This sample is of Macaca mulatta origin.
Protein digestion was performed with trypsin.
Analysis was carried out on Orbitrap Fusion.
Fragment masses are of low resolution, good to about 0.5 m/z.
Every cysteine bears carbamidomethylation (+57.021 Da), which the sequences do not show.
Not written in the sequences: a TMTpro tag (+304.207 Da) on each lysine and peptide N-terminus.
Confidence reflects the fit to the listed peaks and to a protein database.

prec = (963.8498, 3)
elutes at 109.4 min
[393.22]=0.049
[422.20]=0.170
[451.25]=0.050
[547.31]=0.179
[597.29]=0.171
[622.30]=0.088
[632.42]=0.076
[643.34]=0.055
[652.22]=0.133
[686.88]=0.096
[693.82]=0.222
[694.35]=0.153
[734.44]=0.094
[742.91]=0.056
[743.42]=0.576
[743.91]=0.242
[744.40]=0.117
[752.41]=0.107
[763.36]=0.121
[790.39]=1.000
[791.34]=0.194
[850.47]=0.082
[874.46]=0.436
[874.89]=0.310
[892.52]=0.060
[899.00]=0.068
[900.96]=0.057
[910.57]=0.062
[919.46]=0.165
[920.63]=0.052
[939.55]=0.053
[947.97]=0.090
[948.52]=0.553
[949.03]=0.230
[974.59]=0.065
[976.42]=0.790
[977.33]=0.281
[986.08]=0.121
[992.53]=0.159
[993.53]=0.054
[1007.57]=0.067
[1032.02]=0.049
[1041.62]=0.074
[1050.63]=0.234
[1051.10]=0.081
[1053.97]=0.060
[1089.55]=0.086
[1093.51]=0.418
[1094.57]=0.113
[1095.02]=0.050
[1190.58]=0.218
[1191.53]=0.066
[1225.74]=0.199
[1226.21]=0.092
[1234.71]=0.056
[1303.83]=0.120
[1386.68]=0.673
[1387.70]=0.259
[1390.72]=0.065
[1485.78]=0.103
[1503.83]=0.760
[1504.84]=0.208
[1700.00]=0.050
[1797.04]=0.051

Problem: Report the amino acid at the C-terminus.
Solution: Residue: arginine (R).

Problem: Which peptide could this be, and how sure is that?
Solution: DIVMTQTPLSLPVTLGEPASISCR, almost certain

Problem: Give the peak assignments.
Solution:
y(7)	790.39
y(9)	976.42
b(11)	1503.83
y(13)	1386.68
b(15)-18^2+	948.52
b(7)	1093.51
y(9) M+1	977.33
y(13) M+1	1387.70
b(17)^2+	1050.63
y(13)^2+	693.82
y(11) or b(8)	1190.58
b(11) M+1	1504.84
b(21)-18^2+	1225.74
y(7) M+1	791.34
b(7)^2+	547.31
y(3)	422.20
y(8)	919.46
b(6)	992.53
b(4)	763.36
b(16)^2+	986.08
b(9)	1303.83
b(7) M+1	1094.57
b(11)^2+	752.41
b(11)-18	1485.78
y(5)	622.30
y(10)	1089.55
y(16)^2+ or b(13)^2+	850.47
b(3)	632.42
b(17)-18^2+	1041.62
y(17)^2+	899.00
b(6)-18	974.59
b(10)	1390.72
b(14)^2+	900.96
b(21)^2+	1234.71
b(6) M+1	993.53
y(8) M+1	920.63
y(17)	1797.04

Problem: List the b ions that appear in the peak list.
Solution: b3, b4, b6, b7, b9, b10, b11, b14, b16, b17 and b21.

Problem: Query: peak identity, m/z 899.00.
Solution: The ion at m/z 899.00 is y(17)^2+, corresponding to the last 17 residues (PLSLPVTLGEPASISCR), charge 2+.

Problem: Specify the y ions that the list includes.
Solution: y3, y5, y7, y8, y9, y10, y13 and y17.